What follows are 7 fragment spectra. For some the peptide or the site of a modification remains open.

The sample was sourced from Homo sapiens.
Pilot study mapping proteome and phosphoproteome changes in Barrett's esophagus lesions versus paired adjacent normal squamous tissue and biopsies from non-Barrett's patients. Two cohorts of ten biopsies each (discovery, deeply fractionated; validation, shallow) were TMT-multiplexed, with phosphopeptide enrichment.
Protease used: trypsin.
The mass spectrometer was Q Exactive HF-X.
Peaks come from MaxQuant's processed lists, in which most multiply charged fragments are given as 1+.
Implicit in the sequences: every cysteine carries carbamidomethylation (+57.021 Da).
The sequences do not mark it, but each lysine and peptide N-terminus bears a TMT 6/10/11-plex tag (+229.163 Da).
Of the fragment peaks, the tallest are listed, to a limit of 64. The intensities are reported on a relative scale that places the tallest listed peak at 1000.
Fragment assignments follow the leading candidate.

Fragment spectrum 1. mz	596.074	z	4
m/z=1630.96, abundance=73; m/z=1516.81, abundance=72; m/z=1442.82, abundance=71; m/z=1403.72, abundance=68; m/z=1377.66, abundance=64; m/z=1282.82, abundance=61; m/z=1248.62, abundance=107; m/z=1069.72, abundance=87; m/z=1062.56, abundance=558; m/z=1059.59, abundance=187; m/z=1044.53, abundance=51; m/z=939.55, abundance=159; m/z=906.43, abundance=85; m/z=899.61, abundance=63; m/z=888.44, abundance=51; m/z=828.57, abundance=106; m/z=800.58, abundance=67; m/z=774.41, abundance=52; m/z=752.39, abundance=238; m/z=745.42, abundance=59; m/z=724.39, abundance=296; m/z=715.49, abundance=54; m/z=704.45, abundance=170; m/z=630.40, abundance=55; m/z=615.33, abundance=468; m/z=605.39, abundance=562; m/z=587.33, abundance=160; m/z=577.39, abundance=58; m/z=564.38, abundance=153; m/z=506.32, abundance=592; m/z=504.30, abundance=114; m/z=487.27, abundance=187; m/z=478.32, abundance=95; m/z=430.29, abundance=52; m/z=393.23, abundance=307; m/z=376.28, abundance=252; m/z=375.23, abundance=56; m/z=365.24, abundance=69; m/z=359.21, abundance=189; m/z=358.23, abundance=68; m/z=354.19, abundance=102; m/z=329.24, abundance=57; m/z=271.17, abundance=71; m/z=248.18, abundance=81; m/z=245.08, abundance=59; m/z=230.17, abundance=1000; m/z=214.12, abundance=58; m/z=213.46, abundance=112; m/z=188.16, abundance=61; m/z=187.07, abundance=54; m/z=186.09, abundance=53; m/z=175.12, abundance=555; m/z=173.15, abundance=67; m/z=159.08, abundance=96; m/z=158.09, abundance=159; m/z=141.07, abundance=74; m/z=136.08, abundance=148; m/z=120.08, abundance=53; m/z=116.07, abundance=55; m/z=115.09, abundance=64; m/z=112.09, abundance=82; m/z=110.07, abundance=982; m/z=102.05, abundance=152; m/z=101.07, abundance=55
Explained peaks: 175.12 -> y1+ +R, 630.40 -> y6+, 745.42 -> y7+ +D, 1059.59 -> y10+ +TGR, 1403.72 -> y14+, 1516.81 -> y15+ +L, 359.21 -> b1+ +E, 487.27 -> b2+ +Q, 615.33 -> b3+ +Q, 752.39 -> b4+ +H, 158.09 -> y1-NH3+, 271.17 -> y2-NH3+, 587.33 -> a3+, 724.39 -> a4+, 101.07 -> Q immonium, 102.05 -> E immonium, 110.07 -> H immonium, 112.09 -> R-NH3 immonium, 230.17 -> whole tag
Sequence: EQQHLLASADTGRDLTGALR
Reliability: very strong, 99%
Runners-up: none
Bond coverage: 10 of 19
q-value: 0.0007
Species: Homo sapiens
Neutral mass: 2380.267 Da

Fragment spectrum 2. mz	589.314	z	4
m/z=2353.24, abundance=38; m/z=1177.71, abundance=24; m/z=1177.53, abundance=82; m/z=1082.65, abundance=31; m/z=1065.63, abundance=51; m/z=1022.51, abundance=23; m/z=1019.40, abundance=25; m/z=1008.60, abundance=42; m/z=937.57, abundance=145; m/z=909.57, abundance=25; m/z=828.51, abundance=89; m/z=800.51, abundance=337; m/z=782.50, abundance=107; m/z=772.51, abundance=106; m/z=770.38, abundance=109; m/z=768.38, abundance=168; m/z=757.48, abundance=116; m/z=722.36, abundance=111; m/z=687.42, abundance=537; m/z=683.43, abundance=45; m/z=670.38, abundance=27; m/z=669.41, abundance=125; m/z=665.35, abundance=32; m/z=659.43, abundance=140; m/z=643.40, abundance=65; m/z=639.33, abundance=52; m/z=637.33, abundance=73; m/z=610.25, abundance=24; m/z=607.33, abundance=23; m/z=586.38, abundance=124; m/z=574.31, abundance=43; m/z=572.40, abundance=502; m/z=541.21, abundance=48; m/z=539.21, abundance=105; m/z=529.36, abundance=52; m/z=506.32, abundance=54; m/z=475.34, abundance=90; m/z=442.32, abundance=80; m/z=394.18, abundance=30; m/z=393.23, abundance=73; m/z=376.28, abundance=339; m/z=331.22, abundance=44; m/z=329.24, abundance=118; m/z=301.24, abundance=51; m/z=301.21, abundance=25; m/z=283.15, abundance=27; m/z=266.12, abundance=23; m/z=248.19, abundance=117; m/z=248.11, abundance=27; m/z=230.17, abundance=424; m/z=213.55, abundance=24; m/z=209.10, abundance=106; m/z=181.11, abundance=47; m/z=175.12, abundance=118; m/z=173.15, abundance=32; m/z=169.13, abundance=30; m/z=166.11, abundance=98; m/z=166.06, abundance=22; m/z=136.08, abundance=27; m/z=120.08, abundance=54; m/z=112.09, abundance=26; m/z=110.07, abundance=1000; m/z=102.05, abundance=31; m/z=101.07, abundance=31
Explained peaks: 175.12 -> y1+ +R, 166.11 -> y2++ +R, 574.31 -> y4+ +QD, 331.22 -> b1+ +T, 607.33 -> b3+ +FE, 722.36 -> b4+ +D, 101.07 -> Q immonium, 102.05 -> E immonium, 112.09 -> R-NH3 immonium, 120.08 -> F immonium, 230.17 -> whole tag
Sequence: TFEDISEKGSLDQDRR
Reliability: strong, 90%
Runners-up: none
Bond coverage: 6 of 15
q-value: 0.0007
Species: Homo sapiens
Neutral mass: 2353.227 Da

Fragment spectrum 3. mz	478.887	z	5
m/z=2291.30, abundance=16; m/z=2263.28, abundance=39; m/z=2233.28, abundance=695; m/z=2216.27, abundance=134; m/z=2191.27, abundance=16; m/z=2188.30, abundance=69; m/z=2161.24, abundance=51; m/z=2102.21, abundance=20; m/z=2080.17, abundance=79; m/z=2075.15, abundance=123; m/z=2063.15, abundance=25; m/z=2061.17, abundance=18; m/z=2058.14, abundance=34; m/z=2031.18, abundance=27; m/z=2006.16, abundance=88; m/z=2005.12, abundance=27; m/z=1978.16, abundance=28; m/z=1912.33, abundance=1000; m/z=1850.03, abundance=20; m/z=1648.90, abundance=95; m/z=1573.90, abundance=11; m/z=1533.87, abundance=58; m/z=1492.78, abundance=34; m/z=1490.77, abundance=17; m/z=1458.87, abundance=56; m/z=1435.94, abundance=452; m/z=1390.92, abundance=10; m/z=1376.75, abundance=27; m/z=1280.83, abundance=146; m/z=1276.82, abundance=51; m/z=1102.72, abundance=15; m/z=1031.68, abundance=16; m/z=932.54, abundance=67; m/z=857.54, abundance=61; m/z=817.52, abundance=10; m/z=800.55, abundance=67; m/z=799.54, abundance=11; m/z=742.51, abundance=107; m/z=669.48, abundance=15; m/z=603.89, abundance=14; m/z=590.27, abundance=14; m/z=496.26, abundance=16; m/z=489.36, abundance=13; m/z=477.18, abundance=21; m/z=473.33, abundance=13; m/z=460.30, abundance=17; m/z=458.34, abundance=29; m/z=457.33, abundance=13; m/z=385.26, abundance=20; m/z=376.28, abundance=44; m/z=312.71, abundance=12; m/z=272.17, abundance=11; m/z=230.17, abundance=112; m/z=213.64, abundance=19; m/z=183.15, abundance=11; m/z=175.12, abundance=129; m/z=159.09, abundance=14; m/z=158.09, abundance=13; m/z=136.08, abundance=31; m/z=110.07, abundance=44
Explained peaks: 175.12 -> y1+ +R, 385.26 -> y3+ +PI, 742.51 -> y4+ +K, 857.54 -> y5+ +D, 1458.87 -> y8+ +EKD, 1573.90 -> y9+ +D, 817.52 -> b3+ +TKE, 932.54 -> b4+ +D, 1533.87 -> b7+ +EKD, 1648.90 -> b8+ +D, 2006.16 -> b9+ +K, 158.09 -> y1-NH3+, 1978.16 -> a9+, 230.17 -> whole tag
Sequence: TKEDEKDDKPIR
Reliability: very strong, 99%
Runners-up: none
Bond coverage: 6 of 11
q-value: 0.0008
Species: Homo sapiens
Neutral mass: 2389.399 Da

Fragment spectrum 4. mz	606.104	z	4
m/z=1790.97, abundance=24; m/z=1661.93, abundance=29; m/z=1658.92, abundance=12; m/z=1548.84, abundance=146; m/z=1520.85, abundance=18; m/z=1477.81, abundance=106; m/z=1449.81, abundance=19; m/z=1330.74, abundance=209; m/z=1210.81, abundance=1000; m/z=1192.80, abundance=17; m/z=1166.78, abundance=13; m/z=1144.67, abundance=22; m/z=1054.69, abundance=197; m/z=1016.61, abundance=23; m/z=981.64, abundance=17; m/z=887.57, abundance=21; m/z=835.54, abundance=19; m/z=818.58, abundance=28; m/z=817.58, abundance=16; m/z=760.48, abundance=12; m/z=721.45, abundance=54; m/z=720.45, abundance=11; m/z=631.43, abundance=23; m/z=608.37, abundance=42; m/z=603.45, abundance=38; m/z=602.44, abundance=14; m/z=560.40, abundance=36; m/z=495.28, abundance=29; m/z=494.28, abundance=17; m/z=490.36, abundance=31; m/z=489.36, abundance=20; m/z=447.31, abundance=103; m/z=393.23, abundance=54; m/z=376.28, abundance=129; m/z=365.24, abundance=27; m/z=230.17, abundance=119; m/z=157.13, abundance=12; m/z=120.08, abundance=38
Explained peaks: 376.28 -> y1+ +K, 447.31 -> y2+ +A, 560.40 -> y3+ +L, 631.43 -> y4+ +A, 760.48 -> y5+ +E, 887.57 -> b4+, 1016.61 -> b5+ +E, 1144.67 -> b6+ +Q, 1330.74 -> b8+ +AD, 1477.81 -> b9+ +F, 1548.84 -> b10+ +A, 1661.93 -> b11+ +L, 1790.97 -> b12+ +E, 1449.81 -> a9+, 1520.85 -> a10+, 120.08 -> F immonium, 230.17 -> whole tag
Sequence: AQTKEQADFALEALAK
Reliability: weak, 50%
Runners-up: AQTKEQADFAIEALAK - weak, 50%
The I/L forms fit the peaks equally well.
Neutral mass: 2420.387 Da

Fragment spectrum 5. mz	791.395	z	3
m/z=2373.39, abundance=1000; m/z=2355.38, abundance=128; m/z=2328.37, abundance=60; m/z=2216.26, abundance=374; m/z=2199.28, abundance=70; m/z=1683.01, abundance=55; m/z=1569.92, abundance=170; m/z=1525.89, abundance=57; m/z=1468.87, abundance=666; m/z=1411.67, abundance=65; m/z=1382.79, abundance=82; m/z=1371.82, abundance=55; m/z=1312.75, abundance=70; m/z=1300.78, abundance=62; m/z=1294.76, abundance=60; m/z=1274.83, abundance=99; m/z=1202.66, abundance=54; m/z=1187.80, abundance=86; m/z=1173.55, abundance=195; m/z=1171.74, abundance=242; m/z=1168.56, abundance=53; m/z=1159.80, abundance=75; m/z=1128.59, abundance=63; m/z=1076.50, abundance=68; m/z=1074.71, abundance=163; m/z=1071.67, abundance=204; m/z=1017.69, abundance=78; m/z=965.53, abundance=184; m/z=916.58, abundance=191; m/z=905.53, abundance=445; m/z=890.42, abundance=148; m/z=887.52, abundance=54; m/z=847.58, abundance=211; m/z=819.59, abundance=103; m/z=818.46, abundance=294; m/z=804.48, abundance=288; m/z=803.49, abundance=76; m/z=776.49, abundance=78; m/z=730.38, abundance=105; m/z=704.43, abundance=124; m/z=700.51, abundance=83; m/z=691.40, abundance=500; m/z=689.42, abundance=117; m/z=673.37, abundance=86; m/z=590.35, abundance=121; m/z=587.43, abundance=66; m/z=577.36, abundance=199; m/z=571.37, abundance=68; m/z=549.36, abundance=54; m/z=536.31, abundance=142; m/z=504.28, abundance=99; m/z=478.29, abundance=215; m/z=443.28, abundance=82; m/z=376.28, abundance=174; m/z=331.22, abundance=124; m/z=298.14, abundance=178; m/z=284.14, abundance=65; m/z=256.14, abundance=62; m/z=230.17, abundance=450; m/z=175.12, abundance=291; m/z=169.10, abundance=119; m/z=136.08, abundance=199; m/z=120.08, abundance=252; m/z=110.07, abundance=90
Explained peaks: 376.28 -> y1+ +K, 536.31 -> y2+ +C, 673.37 -> y3+ +H, 730.38 -> y4+ +G, 890.42 -> y5+ +C, 1076.50 -> y6+ +W, 1173.55 -> y7+ +P, 443.28 -> b2+ +NV, 590.35 -> b3+ +F, 689.42 -> b4+ +V, 818.46 -> b5+ +E, 965.53 -> b6+ +F, 1128.59 -> b7+ +Y, 110.07 -> H immonium, 120.08 -> F immonium, 136.08 -> Y immonium, 230.17 -> whole tag
Sequence: NVFVEFYAPWCGHCK
Reliability: very strong, 99%
Runners-up: none
Bond coverage: 13 of 14
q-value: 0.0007
Species: Homo sapiens
Neutral mass: 2371.163 Da

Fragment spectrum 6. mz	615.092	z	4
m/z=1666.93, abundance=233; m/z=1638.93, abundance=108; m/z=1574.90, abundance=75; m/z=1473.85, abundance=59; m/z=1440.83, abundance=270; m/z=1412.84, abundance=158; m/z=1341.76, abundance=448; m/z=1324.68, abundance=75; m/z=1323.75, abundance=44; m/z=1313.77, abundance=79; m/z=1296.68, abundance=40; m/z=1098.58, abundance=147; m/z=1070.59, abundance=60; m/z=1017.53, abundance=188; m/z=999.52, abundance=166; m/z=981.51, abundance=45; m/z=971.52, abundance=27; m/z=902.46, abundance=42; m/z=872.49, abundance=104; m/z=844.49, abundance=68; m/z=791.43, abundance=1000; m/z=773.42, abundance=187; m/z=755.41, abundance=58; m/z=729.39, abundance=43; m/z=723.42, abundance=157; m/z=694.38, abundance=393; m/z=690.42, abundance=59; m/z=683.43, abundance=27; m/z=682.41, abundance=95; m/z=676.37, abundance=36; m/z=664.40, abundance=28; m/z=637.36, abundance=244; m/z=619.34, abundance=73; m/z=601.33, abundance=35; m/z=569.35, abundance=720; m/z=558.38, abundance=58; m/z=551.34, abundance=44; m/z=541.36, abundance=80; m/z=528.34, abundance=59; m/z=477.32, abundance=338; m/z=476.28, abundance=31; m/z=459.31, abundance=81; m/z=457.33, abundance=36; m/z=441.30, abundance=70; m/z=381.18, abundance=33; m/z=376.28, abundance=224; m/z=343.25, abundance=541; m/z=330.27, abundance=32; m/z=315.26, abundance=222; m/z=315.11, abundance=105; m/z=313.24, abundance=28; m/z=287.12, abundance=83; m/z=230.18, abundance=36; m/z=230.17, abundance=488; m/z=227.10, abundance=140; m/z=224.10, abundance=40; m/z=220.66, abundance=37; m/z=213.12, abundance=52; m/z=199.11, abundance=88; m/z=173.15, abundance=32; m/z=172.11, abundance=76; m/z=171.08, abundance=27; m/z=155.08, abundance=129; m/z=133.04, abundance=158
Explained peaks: 376.28 -> y1+ +K, 477.32 -> y2+ +T, 637.36 -> y3+ +C, 694.38 -> y4+ +G, 791.43 -> y5+ +P, 1017.53 -> y7+ +PE, 1473.85 -> y9+ +KV, 1574.90 -> y10+ +T, 343.25 -> b1+ +I, 569.35 -> b3+ +PE, 723.42 -> b5+ +PG, 1341.76 -> b8+ +CTK, 1440.83 -> b9+ +V, 1666.93 -> b11+ +PE, 459.31 -> y2-H2O+, 619.34 -> y3-H2O+, 676.37 -> y4-H2O+, 773.42 -> y5-H2O+, 902.46 -> y6-H2O+, 999.52 -> y7-H2O+, 1098.58 -> y8-H2O+, 551.34 -> b3-H2O+, 1323.75 -> b8-H2O+, 315.26 -> a1+, 541.36 -> a3+, 1313.77 -> a8+, 1412.84 -> a9+, 1638.93 -> a11+, 155.08 -> internal-PG, 199.11 -> internal-PE-CO, 227.10 -> internal-PE, 315.11 -> internal-PGC, 381.18 -> internal-PEPG, 457.33 -> internal-KV, 558.38 -> internal-TKV, 683.43 -> internal-KVPE, 872.49 -> internal-PGCTKV, 133.04 -> C(cam) immonium, 230.17 -> whole tag
Sequence: IPEPGCTKVPEPGCTK
Reliability: very strong, 99%
Runners-up: none
Bond coverage: 12 of 15
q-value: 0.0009
Species: Homo sapiens
Neutral mass: 2456.339 Da

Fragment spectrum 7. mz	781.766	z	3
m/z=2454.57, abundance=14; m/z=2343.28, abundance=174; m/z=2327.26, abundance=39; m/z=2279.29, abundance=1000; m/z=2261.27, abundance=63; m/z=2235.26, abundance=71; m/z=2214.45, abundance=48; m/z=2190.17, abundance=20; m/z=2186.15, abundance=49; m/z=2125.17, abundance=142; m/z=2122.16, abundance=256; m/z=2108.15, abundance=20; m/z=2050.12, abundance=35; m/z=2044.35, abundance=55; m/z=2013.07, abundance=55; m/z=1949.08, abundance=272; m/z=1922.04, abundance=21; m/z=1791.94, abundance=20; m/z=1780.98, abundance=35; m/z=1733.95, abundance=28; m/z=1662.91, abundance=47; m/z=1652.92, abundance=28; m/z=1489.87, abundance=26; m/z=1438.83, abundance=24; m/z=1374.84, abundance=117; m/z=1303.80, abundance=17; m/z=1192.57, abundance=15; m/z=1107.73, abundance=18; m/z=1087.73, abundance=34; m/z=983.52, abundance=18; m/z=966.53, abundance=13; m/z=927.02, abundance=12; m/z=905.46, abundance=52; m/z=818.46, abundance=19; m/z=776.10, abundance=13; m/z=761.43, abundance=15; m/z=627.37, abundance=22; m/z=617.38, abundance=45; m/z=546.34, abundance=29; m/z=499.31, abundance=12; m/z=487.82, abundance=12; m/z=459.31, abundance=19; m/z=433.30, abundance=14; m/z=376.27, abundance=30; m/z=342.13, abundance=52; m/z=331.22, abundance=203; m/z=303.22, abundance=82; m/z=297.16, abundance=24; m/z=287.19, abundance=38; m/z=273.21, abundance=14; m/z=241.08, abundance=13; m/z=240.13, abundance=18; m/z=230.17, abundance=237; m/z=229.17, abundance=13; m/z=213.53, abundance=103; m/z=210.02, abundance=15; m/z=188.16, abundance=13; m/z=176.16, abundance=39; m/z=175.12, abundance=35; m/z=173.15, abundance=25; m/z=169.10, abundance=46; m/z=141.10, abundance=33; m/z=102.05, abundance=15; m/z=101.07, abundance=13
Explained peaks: 376.27 -> y1+ +K, 1438.83 -> y9+, 2013.07 -> y14+, 331.22 -> b1+ +T, 499.31 -> b3+ +PA, 627.37 -> b4+ +Q, 905.46 -> b6+ +YD, 1192.57 -> b9+ +ASE, 1662.91 -> b11+ +LK, 1733.95 -> b12+ +A, 459.31 -> y2-CH4SO+, 546.34 -> y3-CH4SO+, 617.38 -> y4-CH4SO+, 1087.73 -> y6-CH4SO+, 1303.80 -> y8-CH4SO+, 1374.84 -> y9-CH4SO+, 1489.87 -> y10-CH4SO+, 1652.92 -> y11-CH4SO+, 1780.98 -> y12-CH4SO+, 1949.08 -> y14-CH4SO+, 303.22 -> a1+, 776.10 -> precursor-NH3+++, 2343.28 -> precursor+, 101.07 -> Q immonium, 102.05 -> E immonium, 230.17 -> whole tag
Sequence: TPAQYDASELKASM[+15.9949]K
Reliability: strong, 90%
Runners-up: none
Bond coverage: 8 of 14
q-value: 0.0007
Neutral mass: 2342.276 Da